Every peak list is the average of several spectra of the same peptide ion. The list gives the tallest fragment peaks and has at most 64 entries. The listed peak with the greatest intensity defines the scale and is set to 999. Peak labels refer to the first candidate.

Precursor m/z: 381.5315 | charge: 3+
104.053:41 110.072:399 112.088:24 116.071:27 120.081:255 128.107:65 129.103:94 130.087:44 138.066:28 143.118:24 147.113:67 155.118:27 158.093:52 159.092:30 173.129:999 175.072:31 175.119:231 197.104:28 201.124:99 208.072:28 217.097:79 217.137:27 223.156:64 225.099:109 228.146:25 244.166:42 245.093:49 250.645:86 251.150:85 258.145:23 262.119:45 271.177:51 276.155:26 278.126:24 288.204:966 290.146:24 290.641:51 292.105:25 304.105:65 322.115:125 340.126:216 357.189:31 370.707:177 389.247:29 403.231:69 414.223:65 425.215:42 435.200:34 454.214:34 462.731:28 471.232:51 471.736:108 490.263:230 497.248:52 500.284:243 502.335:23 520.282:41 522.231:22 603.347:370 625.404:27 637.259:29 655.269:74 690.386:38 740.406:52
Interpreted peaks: 175.119 y1 +R, 288.204 y2 +L, 403.231 y3 +D, 490.263 y4 +S, 603.347 y5 +L, 740.406 y6 +H, 370.707 y6++, 414.223 y7++ +S, 471.736 y8++ +D, 201.124 b2 +SL, 158.093 y1-NH3, 271.177 y2-NH3, 462.731 y8-H2O++, 522.231 b5-H2O, 173.129 a2, 197.104 internal SH-CO, 223.156 internal HL-CO, 225.099 internal SH, 251.150 internal HL, 322.115 internal DSH-H2O, 340.126 internal DSH, 425.215 internal SHLS, 110.072 immonium H, 112.088 immonium R-NH3
Top hit: SLDSHLSDLR [0.99]
Modifications: none | Order taken from the database: S1-L2

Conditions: Organism of origin: Escherichia coli. The spectra were recorded with HCD fragmentation.